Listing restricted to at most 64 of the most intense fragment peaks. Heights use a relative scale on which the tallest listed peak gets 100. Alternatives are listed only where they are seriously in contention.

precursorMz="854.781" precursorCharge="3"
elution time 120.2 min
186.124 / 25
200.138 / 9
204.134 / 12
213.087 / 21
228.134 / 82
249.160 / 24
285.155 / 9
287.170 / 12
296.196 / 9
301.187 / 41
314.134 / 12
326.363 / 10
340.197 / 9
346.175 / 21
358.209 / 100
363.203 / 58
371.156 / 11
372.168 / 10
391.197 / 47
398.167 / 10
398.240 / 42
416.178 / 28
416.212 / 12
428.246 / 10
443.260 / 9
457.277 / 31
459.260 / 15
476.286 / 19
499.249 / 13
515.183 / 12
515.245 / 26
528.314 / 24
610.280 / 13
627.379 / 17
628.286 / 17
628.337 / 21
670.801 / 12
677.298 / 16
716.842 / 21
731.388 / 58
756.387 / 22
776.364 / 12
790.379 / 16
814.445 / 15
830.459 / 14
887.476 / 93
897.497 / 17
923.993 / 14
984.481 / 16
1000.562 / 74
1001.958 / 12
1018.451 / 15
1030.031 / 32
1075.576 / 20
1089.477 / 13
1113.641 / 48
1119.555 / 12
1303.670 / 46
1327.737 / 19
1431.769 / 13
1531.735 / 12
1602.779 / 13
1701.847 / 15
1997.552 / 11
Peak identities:
  204.134 y(2) +GK
  301.187 y(3) +P
  358.209 y(4) +G
  457.277 y(5) +V
  528.314 y(6) +A
  627.379 y(7) +V
  428.246 y(9)++ +EV
  1075.576 y(11) +YG
  1303.670 y(13) +PM
  1431.769 y(14) +K
  923.993 y(18)++
  1030.031 y(20)++ +PD
  228.134 b(3) +GGL
  391.197 b(4) +Y
  186.124 y(2)-H2O
  340.197 y(4)-H2O
  200.138 a(3)
  363.203 a(4)
  287.170 internal TGK
  314.134 internal PDT
  371.156 internal PDTG
  416.212 internal TGKE
  443.260 internal GKEK
  499.249 internal PDTGK
  677.298 internal PMYGEV
Likeliest peptide: GGLYIPDTGKEKPMYGEVVAVGPGK (confidence 99%)
Modified residues: none; Calculated monoisotopic mass: 2561.3200 Da; Intensity explained: 44%; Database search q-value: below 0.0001; Organism: Chlorobaculum tepidum; Precursor neutral mass: 2561.321 Da

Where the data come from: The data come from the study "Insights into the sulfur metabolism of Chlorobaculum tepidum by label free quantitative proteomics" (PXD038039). organism=Chlorobaculum tepidum TLS. Recorded for this sample: material: whole cell lysate; time: 20 hours post incubation. The enzyme used for digestion was trypsin. Which fragmentation method? HCD.